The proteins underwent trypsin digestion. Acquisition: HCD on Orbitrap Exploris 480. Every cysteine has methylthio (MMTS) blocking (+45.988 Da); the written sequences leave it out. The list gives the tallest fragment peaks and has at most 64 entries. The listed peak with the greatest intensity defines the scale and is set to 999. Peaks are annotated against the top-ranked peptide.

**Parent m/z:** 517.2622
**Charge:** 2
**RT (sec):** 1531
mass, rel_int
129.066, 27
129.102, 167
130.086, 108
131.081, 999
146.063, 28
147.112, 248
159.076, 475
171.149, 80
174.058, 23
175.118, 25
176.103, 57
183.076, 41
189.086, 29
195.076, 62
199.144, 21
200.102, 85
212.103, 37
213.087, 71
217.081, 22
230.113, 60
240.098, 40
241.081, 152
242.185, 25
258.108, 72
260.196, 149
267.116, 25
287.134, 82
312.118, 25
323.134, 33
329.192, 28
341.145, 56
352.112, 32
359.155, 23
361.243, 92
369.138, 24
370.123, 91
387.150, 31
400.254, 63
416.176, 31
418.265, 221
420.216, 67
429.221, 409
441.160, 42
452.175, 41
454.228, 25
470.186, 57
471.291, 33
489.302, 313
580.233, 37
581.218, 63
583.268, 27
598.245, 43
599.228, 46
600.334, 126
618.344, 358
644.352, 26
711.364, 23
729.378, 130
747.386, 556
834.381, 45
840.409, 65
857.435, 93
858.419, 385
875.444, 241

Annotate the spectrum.
147.11 = y1 +K | 260.20 = y2 +L | 361.24 = y3 +T | 418.27 = y4 +G | 489.30 = y5 +A | 618.34 = y6 +E | 747.39 = y7 +E | 875.44 = y8 +Q | 159.08 = b2 +SA | 287.13 = b3 +Q | 416.18 = b4 +E | 129.10 = y1-H2O | 130.09 = y1-NH3 | 242.19 = y2-H2O | 400.25 = y4-H2O | 471.29 = y5-H2O | 600.33 = y6-H2O | 729.38 = y7-H2O | 857.44 = y8-H2O | 858.42 = y8-NH3 | 429.22 = y8-H2O²⁺ | 598.25 = b6-H2O | 599.23 = b6-NH3 | 131.08 = a2 | 129.07 = int(AG) | 200.10 = int(AQ) | 212.10 = int(AGT-H2O) | 230.11 = int(AGT) | 240.10 = int(QE-H2O) | 258.11 = int(QE) | 359.16 = int(EAGT) | 369.14 = int(QEE-H2O) | 387.15 = int(QEE)

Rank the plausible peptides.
{"SAQEEAGTLK": "99%"}

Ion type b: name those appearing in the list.
b2, b3 and b4.

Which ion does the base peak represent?
The peak at m/z 131.081 is a2: the first 2 residues (SA), charge 1+, minus CO.

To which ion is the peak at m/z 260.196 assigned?
At m/z 260.196 the ion is y2, which denotes the last 2 residues (LK), charge 1+.

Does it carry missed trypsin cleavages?
It has none.